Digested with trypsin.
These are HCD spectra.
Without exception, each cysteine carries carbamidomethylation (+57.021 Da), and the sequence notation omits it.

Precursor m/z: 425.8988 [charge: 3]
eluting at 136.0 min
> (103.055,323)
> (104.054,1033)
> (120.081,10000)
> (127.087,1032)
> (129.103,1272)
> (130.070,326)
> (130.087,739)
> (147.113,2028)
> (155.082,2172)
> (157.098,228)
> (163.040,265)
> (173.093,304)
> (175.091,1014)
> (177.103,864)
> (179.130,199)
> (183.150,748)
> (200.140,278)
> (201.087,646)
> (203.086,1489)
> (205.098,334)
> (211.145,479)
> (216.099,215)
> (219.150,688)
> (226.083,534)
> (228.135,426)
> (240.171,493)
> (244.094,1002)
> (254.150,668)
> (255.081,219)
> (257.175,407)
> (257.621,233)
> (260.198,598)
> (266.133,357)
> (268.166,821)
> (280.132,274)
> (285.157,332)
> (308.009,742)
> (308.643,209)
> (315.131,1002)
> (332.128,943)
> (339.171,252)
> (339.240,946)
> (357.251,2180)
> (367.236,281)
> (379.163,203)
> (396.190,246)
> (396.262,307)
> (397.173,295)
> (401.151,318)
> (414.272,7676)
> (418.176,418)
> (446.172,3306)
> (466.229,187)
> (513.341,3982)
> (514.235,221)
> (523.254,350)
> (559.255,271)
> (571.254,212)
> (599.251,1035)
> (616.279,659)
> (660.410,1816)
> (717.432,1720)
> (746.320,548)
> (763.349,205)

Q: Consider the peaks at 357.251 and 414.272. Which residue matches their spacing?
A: Here the gap is 57.021, a match for glycine (G) with its residue mass of 57.021.

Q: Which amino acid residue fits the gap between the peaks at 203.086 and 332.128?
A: The separation is 129.042, consistent with glutamate (E) at residue mass 129.043.

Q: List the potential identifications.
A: MAENLGFVGPLK
Match confidence: high

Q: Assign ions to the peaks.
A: 104.05 = Imm-M; 120.08 = Imm-F; 127.09 = internal GP-CO; 129.10 = y1-H2O; 130.09 = y1-NH3; 147.11 = y1; 155.08 = internal GP; 157.10 = internal VG; 173.09 = internal AE-CO; 175.09 = a2; 177.10 = internal GF-CO; 179.13 = y3 2+; 183.15 = internal PL-CO; 200.14 = internal NL-CO; 201.09 = internal AE; 203.09 = b2; 205.10 = internal GF; 211.15 = internal PL; 216.10 = internal EN-CO; 226.08 = internal EN-H2O; 228.14 = internal NL; 244.09 = internal EN; 254.15 = internal VGP; 257.18 = y5 2+; 260.20 = y2; 268.17 = internal GPL; 285.16 = internal NLG; 315.13 = internal AEN; 332.13 = b3; 339.24 = y3-H2O; 357.25 = y3; 367.24 = internal VGPL; 396.26 = y4-H2O; 414.27 = y4; 418.18 = a4; 446.17 = b4; 513.34 = y5; 559.26 = b5; 599.25 = b6-NH3; 616.28 = b6; 660.41 = y6; 717.43 = y7; 746.32 = b7-NH3; 763.35 = b7

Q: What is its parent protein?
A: Succinate--CoA ligase [GDP-forming] subunit beta, mitochondrial (SUCLG2, Q96I99), residues 207 to 218.

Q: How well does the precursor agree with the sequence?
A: From the calculated m/z, 425.8970, an error of +4.1 ppm follows.

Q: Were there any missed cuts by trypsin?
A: None.